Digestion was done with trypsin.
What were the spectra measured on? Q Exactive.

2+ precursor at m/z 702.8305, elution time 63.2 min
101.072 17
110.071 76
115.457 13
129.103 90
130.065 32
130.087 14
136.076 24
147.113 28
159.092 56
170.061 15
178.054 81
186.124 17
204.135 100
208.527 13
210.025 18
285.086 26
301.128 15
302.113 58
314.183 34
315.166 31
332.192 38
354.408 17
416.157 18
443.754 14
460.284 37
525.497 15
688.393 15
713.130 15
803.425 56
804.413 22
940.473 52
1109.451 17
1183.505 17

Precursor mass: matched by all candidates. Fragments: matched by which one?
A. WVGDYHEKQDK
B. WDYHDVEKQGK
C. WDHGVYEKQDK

B fits best.

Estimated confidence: confident
Peak labels: y2+ at 204.135; y1-H2O+ at 129.103; immonium H at 110.071; b2+ at 302.113; y7+ at 803.425; immonium W at 159.092; y8+ at 940.473; y3+ at 332.192; y4+ at 460.284; y3-H2O+ at 314.183; y3-NH3+ at 315.166; y1+ at 147.113; immonium Y at 136.076; int. DYH at 416.157; y2-H2O+ at 186.124; b9-H2O+ at 1183.505; immonium Q at 101.072; y6+ at 688.393; int. YH at 301.128; y1-NH3+ at 130.087